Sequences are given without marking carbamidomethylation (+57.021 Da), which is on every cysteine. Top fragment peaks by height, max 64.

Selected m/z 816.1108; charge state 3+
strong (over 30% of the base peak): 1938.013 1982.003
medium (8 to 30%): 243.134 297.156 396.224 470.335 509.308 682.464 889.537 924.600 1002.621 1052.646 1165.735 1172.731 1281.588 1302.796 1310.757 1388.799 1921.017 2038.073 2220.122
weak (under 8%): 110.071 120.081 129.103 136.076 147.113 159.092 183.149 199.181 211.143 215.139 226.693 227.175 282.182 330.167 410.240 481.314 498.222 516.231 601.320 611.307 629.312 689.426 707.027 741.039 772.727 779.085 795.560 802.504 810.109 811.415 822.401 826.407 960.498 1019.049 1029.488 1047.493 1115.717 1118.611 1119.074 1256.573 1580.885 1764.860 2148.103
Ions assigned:
| m/z | ion |
|---|---|
| 682.464 | y6 |
| 795.560 | y7 |
| 924.600 | y8 |
| 1052.646 | y9 |
| 1165.735 | y10 |
| 1302.796 | y11 |
| 1580.885 | y13 |
| 1938.013 | y16 |
| 1019.049 | y17(2+) |
| 1118.611 | y19(2+) |
| 211.143 | b2 |
| 282.182 | b3 |
| 410.240 | b4 |
| 509.308 | b5 |
| 1029.488 | b9 |
| 1281.588 | b11 |
| 826.407 | b14(2+) |
| 1764.860 | b15 |
| 1921.017 | y16-NH3 |
| 960.498 | y16-H2O(2+) |
| 2148.103 | y18-NH3 |
| 183.149 | a2 |
| 481.314 | a5 |
| 810.109 | prec-H2O(3+) |
| 199.181 | int II-CO |
| 215.139 | int EI-CO |
| 227.175 | int II |
| 243.134 | int EI |
| 297.156 | int PAQ |
| 396.224 | int PAQV |
| 110.071 | imm(H) |
| 136.076 | imm(Y) |
Assignment: LPAQVPMEYN[+0.9840]HLQEIPIIALR, probable
PTMs: deamidation on N10 | Formula: C112H180N28O31S | Matched intensity: 53% | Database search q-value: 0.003 | Protein: E3 ubiquitin-protein ligase HERC2 (HERC2, O95714) | Organism: Homo sapiens | Neutral mass: 2445.311 Da

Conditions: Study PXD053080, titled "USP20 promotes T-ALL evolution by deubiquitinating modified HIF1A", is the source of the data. Sample: Homo sapiens. Conditions of this sample: material: cell lysate immunoprecipitate; genotype: USP20-Flag overexpression; treatment: anti-Flag (USP20-Flag) pull-down. The peptides come from proteins digested with trypsin. The instrument in this experiment was Orbitrap Exploris 480. Peaks come from MaxQuant's processed lists, in which most multiply charged fragments are given as 1+.